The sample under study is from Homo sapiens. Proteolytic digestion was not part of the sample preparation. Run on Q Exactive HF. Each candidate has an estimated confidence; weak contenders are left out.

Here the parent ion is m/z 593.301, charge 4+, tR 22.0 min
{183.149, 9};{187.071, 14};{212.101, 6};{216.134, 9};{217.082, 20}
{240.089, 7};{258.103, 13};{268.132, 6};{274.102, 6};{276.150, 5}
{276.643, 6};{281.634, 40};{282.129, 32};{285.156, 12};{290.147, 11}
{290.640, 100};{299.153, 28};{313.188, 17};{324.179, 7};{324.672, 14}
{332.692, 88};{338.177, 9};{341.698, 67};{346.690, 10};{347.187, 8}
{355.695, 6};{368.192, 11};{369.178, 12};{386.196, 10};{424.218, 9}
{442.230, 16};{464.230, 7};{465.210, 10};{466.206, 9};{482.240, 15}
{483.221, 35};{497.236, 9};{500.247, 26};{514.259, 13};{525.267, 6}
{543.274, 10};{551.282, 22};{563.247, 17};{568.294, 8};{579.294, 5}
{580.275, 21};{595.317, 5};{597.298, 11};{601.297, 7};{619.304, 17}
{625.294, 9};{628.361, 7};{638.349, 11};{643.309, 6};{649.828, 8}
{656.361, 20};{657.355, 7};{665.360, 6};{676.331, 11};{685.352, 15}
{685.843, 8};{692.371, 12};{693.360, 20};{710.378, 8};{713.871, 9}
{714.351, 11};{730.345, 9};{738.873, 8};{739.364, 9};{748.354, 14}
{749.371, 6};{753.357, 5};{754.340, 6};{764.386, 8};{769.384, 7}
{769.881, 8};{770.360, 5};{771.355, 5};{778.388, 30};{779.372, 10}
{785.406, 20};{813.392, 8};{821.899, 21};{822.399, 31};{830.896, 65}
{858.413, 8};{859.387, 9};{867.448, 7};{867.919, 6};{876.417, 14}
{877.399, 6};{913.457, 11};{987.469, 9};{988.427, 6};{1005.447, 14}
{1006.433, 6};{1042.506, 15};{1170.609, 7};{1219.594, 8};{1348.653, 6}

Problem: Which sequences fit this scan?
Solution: QEKNPLPSKETIEQEKQAGES
ID confidence: secure

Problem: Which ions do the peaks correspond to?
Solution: 290.640 b5-NH3++ | 830.896 y15++ | 483.221 b4-NH3+ | 822.399 y15-NH3++ | 299.153 b5++ | 500.247 b4+ | 821.899 y15-H2O++ | 580.275 b5-NH3+ | 656.361 PSKETI internal | 217.082 y2-H2O+ | 693.360 b6-NH3+ | 313.188 PSK internal | 619.304 y6+ | 442.230 PSKE internal | 482.240 b4-H2O+ | 748.354 y7+ | 187.071 GE internal | 876.417 y8+ | 1005.447 y9+ | 514.259 QEKQ internal | 692.371 b6-H2O+ | 369.178 b3-NH3+ | 597.298 b5+ | 368.192 b3-H2O+ | 290.147 b5-H2O++ | 346.690 b6-H2O++ | 386.196 b3+ | 543.274 PSKET internal | 859.387 y8-NH3+ | 216.134 SK internal | 730.345 y7-H2O+ | 738.873 y13++ | 347.187 b6-NH3++ | 1219.594 y11+ | 710.378 b6+ | 601.297 y6-H2O+ | 867.448 b15-H2O++ | 274.102 y3-H2O+ | 355.695 b6++ | 867.919 b15-NH3++ | 988.427 y9-NH3+ | 212.101 NP internal | 579.294 b5-H2O+